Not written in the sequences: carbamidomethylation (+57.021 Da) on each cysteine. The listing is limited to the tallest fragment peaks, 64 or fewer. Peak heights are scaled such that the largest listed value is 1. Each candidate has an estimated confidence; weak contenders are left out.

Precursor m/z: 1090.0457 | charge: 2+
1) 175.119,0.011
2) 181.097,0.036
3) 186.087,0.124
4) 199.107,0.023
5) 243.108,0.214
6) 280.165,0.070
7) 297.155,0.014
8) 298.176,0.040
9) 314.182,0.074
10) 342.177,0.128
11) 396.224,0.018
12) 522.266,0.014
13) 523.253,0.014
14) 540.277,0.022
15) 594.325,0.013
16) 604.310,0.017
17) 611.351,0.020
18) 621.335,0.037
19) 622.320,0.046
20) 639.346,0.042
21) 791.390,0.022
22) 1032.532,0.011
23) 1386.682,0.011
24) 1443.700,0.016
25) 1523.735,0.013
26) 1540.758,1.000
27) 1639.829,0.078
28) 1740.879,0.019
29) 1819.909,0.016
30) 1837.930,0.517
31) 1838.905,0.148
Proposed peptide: NAGVPTVPGSD(-18.01)GLLQSTEEAVR [fair] or NAGVPTVPGS(-18.01)DGLLQSTEEAVR [speculative]
Observed mass: 2178.077 Da
Ions assigned for the leading candidate:
1) 175.119,0.011 y(1)
2) 181.097,0.036 int PT-H2O
3) 186.087,0.124 b(2)
4) 199.107,0.023 int PT
5) 243.108,0.214 b(3)
6) 280.165,0.070 int VPT-H2O
7) 297.155,0.014 ?
8) 298.176,0.040 int VPT
9) 314.182,0.074 a(4)
10) 342.177,0.128 b(4)
11) 396.224,0.018 ?
12) 522.266,0.014 b(6)-H2O
13) 523.253,0.014 b(6)-NH3
14) 540.277,0.022 b(6)
15) 594.325,0.013 ?
16) 604.310,0.017 ?
17) 611.351,0.020 a(7)
18) 621.335,0.037 b(7)-H2O
19) 622.320,0.046 b(7)-NH3
20) 639.346,0.042 b(7)
21) 791.390,0.022 y(7)
22) 1032.532,0.011 y(9)
23) 1386.682,0.011 y(13)
24) 1443.700,0.016 y(14)
25) 1523.735,0.013 y(15)-NH3
26) 1540.758,1.000 y(15)
27) 1639.829,0.078 y(16)
28) 1740.879,0.019 y(17)
29) 1819.909,0.016 y(18)-H2O
30) 1837.930,0.517 y(18)
31) 1838.905,0.148 ?

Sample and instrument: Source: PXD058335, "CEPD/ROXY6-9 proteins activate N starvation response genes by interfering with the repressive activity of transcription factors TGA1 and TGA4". organism=Arabidopsis thaliana. Experimental condition: strain: Col-0; material: root; treatment: biotin 150 µM, 1 h; extract: streptavidin pull-down of biotinylated proteins. Protease for the digest: trypsin. Instrument of acquisition: Q Exactive HF. Where isotope peaks gave a fragment's charge, it was converted to its singly charged m/z.